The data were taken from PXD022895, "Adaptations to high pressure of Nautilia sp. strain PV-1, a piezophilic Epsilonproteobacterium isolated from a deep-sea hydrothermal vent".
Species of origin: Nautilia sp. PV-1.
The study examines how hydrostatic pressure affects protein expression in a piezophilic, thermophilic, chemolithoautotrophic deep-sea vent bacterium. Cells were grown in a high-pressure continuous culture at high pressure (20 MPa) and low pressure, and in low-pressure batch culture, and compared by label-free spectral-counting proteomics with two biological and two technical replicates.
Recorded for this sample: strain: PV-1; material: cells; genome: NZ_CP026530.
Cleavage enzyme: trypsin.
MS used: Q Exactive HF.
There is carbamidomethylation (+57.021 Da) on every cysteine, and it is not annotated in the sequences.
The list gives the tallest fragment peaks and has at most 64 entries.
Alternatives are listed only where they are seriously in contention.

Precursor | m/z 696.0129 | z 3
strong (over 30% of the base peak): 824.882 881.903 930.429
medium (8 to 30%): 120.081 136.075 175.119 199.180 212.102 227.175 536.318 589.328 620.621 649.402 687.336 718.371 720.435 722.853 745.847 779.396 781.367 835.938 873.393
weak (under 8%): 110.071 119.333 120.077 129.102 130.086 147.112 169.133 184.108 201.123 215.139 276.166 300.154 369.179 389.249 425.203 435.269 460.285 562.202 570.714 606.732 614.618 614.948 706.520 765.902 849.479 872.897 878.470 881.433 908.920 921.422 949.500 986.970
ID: ILPNSAGCTTAEEAITLFR with a sodium ion in place of a proton (+21.982 Da); the site is not settled
Estimated confidence: fairly high
Protein: Thiazole synthase (thiG, B9L7B6); Residues: 69-87
Identified fragments: 175.119 -> y1 | 435.269 -> y3 | 536.318 -> y4 | 649.402 -> y5 | 720.435 -> y6 | 849.479 -> y7 | 745.847 -> y13++ | 781.367 -> y14++ | 824.882 -> y15++ | 881.903 -> y16++ | 930.429 -> y17++ | 620.621 -> y17+++ | 986.970 -> y18++ | 227.175 -> b2 | 872.897 -> y16-H2O++ | 873.393 -> y16-NH3++ | 921.422 -> y17-H2O++ | 199.180 -> a2 | 184.108 -> PN-CO internal | 212.102 -> PN internal | 215.139 -> IT internal | 120.081 -> imm. F